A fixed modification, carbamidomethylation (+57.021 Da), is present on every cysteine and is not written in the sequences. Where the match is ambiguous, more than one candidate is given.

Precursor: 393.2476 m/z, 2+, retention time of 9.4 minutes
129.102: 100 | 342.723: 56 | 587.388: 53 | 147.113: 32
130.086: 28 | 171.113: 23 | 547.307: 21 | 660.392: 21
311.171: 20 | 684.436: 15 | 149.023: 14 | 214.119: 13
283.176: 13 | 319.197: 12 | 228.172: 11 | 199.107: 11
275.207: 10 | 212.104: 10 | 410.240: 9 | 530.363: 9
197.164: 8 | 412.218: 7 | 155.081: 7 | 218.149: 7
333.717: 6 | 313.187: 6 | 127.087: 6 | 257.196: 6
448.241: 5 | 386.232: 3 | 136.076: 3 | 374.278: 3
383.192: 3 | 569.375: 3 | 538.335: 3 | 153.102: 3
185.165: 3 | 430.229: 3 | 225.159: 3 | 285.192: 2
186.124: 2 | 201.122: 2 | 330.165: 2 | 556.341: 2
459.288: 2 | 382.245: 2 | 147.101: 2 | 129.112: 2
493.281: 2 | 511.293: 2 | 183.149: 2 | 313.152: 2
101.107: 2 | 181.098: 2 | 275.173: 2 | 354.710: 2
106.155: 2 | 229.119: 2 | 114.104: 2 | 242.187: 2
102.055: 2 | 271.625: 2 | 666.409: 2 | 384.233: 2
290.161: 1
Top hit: TPGGVVKK
How sure: very strong, 99%
Runners-up: none
Calculated monoisotopic mass: 784.4807 Da
Organism: Bacillus subtilis
Neutral mass: 784.481 Da
Explained peaks:
imm K: 101.107
internal PG-CO: 127.087
y1-H2O: 129.102
y1-NH3: 130.086
y1: 147.113
internal PG: 155.081
a2: 171.113
b2-H2O: 181.098
b2: 199.107
internal PGG: 212.104
internal GGV: 214.119
internal VK: 228.172
y2-H2O: 257.196
y2: 275.207
internal PGGV: 311.171
b4: 313.152
internal GGVV: 313.187
y7++: 342.723
y3: 374.278
internal PGGVV: 410.240
b5: 412.218
b6-H2O: 493.281
b6: 511.293
y5: 530.363
internal PGGVVK: 538.335
y6: 587.388
y7: 684.436

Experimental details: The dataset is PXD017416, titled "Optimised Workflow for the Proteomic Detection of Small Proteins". The biological material was derived from Bacillus subtilis subsp. subtilis str. 168. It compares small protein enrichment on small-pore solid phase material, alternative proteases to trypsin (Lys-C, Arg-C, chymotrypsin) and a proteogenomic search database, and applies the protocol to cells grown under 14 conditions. Experimental condition: strain: 168 trp+; material: cells (intracellular proteins); extract: Lys-C digest; method: Q Exactive, HCD. Proteins were digested with trypsin. Fragmentation was done with HCD.